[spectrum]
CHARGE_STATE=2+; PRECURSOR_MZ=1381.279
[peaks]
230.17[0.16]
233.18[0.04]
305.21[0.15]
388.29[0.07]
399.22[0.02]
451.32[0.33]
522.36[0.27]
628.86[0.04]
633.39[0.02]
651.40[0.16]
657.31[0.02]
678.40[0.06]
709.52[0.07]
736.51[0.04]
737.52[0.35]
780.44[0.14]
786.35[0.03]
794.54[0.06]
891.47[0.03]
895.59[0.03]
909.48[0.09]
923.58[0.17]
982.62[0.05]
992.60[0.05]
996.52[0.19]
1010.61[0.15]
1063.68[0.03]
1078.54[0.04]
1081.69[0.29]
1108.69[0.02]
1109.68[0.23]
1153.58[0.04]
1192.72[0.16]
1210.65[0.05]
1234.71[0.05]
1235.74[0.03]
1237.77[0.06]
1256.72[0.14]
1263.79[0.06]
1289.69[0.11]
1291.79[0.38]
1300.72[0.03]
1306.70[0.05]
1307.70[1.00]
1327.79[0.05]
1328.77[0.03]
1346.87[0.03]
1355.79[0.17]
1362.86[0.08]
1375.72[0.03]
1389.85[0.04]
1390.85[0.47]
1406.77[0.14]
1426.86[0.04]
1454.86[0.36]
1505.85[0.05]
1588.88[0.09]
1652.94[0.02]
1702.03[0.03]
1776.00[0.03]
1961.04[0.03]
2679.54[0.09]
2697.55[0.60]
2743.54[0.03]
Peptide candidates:
1. [TMTpro]-K[TMTpro]GESVM[Oxidation]VVPTLSEEEAK[TMTpro], 99%
Mods: a TMTpro tag on the N-terminus, a TMTpro tag on K1, oxidation on M6 and a TMTpro tag on K17 | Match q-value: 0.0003 | Protein: Peroxiredoxin-6 (Prdx6, O08709) | Observed mass: 2760.543 Da | Order taken from the database: T10-L11
Fragment ions: 305.21 (intact tag); 399.22 (internal-PTLS); 451.32 (y1); 522.36 (y2); 633.39 (y3-H2O); 651.40 (y3); 657.31 (internal-PTLSEE); 709.52 (a1); 737.52 (b1); 780.44 (y4); 794.54 (b2); 891.47 (y5-H2O); 895.59 (a3); 909.48 (y5); 923.58 (b3); 982.62 (a4); 992.60 (b4-H2O); 996.52 (y6); 1010.61 (b4); 1081.69 (a5); 1109.68 (b5); 1192.72 (b6-CH4SO); 1210.65 (y8); 1256.72 (b6); 1289.69 (y9-H2O); 1291.79 (b7-CH4SO); 1307.70 (y9); 1327.79 (a7); 1355.79 (b7); 1390.85 (b8-CH4SO); 1406.77 (y10); 1426.86 (a8); 1454.86 (b8); 1588.88 (y12-CH4SO); 1702.03 (b11-CH4SO); 1961.04 (y16-CH4SO)

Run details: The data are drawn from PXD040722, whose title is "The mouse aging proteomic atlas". The biological source of the sample is Mus musculus. Conditions of this sample: strain: C57BL/6J; genotype: wild type; mixed in run: ages 6, 15, 24 and 30 months. The peptides come from proteins digested with trypsin. The spectra were recorded on Orbitrap Fusion Lumos.